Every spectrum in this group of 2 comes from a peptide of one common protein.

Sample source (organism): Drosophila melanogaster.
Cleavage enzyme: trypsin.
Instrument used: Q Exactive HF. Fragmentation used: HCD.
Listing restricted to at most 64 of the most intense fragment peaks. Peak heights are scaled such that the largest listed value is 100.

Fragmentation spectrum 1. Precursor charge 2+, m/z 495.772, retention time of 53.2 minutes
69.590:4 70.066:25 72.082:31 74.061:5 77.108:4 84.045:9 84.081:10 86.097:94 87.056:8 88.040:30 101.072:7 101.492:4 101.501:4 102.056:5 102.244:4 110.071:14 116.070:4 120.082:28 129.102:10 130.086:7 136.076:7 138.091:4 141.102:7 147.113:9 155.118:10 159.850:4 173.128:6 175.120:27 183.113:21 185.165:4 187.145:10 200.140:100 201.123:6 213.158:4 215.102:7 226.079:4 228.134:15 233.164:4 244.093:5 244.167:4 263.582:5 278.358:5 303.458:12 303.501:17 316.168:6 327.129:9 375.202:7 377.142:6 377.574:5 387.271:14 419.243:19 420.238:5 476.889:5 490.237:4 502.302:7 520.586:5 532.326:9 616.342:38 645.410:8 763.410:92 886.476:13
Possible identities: {"NLFNDLVR": 0.98}
Fragment assignments:
200.140 → a2
86.097 → imm L/I
763.410 → y6
616.342 → y5
72.082 → imm V
88.040 → imm D
120.082 → imm F
175.120 → y1
228.134 → b2
387.271 → y3
87.056 → a1
375.202 → b3
502.302 → y4
185.165 → int(LV-CO)
213.158 → int(LV)

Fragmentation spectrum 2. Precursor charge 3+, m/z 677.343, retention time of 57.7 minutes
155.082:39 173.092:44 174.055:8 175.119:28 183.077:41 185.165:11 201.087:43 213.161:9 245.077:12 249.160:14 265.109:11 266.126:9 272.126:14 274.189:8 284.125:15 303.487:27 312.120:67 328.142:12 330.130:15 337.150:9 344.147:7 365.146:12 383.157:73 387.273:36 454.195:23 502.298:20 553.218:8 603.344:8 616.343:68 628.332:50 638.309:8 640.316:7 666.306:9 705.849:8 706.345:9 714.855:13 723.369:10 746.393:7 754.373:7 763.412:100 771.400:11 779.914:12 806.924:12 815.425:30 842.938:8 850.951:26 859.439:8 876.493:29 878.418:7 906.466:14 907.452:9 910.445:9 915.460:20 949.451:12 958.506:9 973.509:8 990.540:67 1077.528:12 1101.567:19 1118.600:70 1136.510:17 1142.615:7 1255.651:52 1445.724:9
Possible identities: {"EAEAALW(kyn)HQNLFNDLVR": 0.90}
Fragment assignments:
763.412 → y6
383.157 → b4-H2O
1118.600 → y9
616.343 → y5
990.540 → y8
312.120 → b3-H2O
1255.651 → y10
628.332 → y10++
173.092 → a2
201.087 → b2
183.077 → b2-H2O
387.273 → y3
815.425 → y13++
876.493 → y7
175.119 → y1
850.951 → y14++
454.195 → b5-H2O
502.298 → y4
1101.567 → y9-NH3
1136.510 → b10-H2O
330.130 → b3
906.466 → y15-H2O++
272.126 → int(AEA)
714.855 → y11-NH3++
806.924 → y13-NH3++
328.142 → int(W(kyn)H)
779.914 → y12++
185.165 → int(LV-CO)
771.400 → y12-NH3++
723.369 → y11++
266.126 → int(HQ)
213.161 → int(LV)
1445.724 → y11
274.189 → y2
973.509 → y8-NH3
746.393 → y6-NH3

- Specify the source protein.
  Pyruvate kinase (Pyk, O62619).

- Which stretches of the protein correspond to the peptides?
  EAEAALWHQNLFNDLVR (387-403), NLFNDLVR (396-403).

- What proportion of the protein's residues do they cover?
  Covered residues: 17/533 (3%).